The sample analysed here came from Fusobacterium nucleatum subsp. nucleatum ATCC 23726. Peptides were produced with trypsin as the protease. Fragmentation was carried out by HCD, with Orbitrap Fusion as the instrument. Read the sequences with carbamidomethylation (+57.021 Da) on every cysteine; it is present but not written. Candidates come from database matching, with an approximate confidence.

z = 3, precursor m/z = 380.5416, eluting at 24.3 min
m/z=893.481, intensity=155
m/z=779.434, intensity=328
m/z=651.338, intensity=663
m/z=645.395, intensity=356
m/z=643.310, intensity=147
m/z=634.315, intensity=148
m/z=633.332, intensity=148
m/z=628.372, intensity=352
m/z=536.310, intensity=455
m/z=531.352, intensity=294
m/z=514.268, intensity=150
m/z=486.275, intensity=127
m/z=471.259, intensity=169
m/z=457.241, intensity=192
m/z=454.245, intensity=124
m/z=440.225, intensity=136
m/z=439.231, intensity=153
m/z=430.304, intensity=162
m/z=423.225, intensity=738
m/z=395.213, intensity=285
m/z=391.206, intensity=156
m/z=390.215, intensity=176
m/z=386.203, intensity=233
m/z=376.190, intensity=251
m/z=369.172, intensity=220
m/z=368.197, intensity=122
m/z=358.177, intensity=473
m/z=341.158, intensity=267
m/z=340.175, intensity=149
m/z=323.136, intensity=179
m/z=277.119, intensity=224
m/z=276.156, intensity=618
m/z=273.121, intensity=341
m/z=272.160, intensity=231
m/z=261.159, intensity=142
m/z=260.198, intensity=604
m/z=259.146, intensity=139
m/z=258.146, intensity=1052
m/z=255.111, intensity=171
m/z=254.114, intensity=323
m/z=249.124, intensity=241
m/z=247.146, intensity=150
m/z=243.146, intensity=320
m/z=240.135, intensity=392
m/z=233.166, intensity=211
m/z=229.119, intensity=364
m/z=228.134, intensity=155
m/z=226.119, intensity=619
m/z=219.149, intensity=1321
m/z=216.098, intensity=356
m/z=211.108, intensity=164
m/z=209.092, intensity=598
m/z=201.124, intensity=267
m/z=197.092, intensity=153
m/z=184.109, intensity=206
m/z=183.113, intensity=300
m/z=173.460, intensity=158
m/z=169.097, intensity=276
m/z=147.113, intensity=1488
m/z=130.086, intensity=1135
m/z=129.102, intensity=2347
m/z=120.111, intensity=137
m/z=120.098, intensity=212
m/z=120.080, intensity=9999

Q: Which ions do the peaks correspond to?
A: Imm-F at 120.080; y1-H2O at 129.102; y1-NH3 at 130.086; y1 at 147.113; internal DL-CO at 201.124; a2 at 219.149; internal DL at 229.119; internal LF-CO at 233.166; internal NK at 243.146; b2 at 247.146; internal FE-CO at 249.124; y2-H2O at 258.146; internal LF at 261.159; y2 at 276.156; internal FE at 277.119; internal DLF at 376.190; y3 at 423.225; internal VNKD at 457.241; internal NKDL at 471.259; y4 at 536.310; y5-H2O at 633.332; y5-NH3 at 634.315; y5 at 651.338; y6 at 779.434; y7 at 893.481

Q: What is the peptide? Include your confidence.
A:
#1 FVNKDLFEK | 99%

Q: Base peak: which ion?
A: m/z 120.080 is Imm-F: the immonium ion of phenylalanine.

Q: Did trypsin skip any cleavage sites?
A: 1: after K4.